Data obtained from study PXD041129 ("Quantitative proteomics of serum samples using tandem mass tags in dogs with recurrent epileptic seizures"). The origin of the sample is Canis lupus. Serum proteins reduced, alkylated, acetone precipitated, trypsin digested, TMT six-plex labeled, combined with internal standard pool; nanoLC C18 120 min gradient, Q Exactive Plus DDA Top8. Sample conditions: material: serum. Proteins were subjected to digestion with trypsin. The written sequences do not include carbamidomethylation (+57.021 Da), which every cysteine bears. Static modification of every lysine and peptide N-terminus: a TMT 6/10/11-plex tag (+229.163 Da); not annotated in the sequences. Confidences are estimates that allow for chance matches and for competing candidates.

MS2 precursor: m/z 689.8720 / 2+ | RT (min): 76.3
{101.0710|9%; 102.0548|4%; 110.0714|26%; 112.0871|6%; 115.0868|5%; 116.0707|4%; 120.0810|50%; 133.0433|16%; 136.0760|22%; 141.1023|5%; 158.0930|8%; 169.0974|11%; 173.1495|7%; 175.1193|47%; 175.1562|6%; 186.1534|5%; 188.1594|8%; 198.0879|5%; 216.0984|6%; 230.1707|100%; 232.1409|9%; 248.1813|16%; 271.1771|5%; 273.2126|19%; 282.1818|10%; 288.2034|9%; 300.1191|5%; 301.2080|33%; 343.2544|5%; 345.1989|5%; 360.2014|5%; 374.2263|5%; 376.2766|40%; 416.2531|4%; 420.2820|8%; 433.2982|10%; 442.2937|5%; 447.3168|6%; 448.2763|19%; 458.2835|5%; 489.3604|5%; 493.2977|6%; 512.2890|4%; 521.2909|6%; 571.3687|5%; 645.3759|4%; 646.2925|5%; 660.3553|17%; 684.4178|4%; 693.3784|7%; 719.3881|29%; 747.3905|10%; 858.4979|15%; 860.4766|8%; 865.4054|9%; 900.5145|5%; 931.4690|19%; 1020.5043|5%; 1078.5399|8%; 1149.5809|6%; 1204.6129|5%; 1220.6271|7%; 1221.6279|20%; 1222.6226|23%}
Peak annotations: 175.12 [y1+ +R] | 288.20 [y2+ +L] | 719.39 [y6+] | 360.20 [y6++] | 931.47 [y8+ +PN(+0.98)] | 1078.54 [y9+ +F] | 301.21 [b1+ +A] | 448.28 [b2+ +F] | 660.36 [b4+ +PN(+0.98)] | 747.39 [b5+ +S] | 860.48 [b6+ +L] | 1020.50 [b7+ +C] | 158.09 [y1-NH3+] | 271.18 [y2-NH3+] | 273.21 [a1+] | 420.28 [a2+] | 300.12 [int(PN(+0.98)S)] | 112.09 [R-NH3 immonium] | 120.08 [F immonium] | 133.04 [C(cam) immonium] | 230.17 [tag ion]
Proposed sequence: AFPN(+0.98)SLCALR - 99%
PTMs: deamidation on N4 | Elemental formula: C58[13C]4H100N15[15N]O17S | Theoretical neutral mass: 1377.7278 Da | Precursor mass error: +1.2 ppm | Bonds covered: 8 of 9 | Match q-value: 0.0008